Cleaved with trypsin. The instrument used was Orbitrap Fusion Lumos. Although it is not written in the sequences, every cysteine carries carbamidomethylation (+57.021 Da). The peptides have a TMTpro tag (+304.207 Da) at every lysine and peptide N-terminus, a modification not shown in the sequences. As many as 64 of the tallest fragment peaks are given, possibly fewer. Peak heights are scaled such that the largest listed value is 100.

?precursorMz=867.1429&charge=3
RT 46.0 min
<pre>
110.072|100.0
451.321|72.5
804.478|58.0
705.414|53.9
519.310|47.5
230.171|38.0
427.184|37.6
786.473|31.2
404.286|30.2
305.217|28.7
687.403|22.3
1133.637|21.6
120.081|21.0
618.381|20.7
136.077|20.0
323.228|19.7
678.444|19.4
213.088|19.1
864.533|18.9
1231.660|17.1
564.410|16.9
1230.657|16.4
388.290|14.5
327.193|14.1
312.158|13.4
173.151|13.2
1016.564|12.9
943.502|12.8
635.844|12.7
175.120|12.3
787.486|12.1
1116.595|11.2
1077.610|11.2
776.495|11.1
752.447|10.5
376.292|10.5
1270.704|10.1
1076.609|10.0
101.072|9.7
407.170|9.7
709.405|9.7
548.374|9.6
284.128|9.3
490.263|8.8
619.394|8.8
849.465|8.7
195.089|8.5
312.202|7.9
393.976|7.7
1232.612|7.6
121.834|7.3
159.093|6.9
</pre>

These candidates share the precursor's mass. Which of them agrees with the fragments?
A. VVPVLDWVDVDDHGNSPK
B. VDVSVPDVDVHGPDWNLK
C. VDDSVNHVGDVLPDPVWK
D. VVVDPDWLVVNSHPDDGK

The answer is B, VDVSVPDVDVHGPDWNLK. The matched b and y ions number 3 for A, 15 for B, 3 for C and 2 for D.

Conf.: 0.99
Peak identities:
110.072	immonium H
159.093	immonium W
195.089	int(HG)
213.088	int(PD)
305.217	intact tag
312.158	int(VPD)
376.292	a1
404.286	b1
407.170	int(HGPD)
427.184	int(PDVD)
451.321	y1
519.310	b2
564.410	y2
618.381	b3
635.844	y8++
678.444	y3
687.403	b4-H2O
705.414	b4
786.473	b5-H2O
804.478	b5
864.533	y4
1016.564	b7
1076.609	y6
1077.610	y6 iso1
1116.595	y7-NH3
1133.637	y7
1230.657	b9
1231.660	b9 iso1
1270.704	y8